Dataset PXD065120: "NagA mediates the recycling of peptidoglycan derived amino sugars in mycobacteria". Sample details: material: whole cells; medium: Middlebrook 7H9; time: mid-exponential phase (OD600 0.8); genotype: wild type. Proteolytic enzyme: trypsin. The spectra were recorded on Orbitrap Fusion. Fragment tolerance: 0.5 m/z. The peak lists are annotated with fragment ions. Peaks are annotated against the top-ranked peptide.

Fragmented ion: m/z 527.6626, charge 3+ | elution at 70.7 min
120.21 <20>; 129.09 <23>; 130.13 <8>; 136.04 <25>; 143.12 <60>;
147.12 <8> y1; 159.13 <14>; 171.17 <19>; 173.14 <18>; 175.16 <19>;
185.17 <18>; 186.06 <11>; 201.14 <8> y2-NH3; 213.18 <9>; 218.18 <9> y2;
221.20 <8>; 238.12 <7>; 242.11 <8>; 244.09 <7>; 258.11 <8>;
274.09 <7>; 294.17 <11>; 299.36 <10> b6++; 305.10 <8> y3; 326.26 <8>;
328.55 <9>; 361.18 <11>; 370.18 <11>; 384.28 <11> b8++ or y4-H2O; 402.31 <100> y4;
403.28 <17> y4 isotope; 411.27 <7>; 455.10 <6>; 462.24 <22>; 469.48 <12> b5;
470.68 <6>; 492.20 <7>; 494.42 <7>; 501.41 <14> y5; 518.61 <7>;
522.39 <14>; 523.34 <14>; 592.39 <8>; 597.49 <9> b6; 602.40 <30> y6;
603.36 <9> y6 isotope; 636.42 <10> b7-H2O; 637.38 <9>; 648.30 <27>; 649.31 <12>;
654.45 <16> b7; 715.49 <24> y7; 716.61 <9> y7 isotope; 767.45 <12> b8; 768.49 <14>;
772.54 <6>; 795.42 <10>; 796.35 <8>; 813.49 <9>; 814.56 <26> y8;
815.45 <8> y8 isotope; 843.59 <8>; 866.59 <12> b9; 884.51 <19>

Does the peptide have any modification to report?
Nope.

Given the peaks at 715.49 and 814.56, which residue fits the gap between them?
Spacing 99.07 -> valine (V), residue mass 99.07.

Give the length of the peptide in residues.
Its length is 16 residues.

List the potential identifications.
  GKGLLQGIVLTVPSAK, probability 0.99

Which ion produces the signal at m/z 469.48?
That peak, m/z 469.48, is b5: the first 5 residues (GKGLL), charge 1+.

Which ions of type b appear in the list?
b5, b6, b7, b8 and b9.

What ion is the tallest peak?
Peak at m/z 402.31, assigned y4: the last 4 residues (PSAK), charge 1+.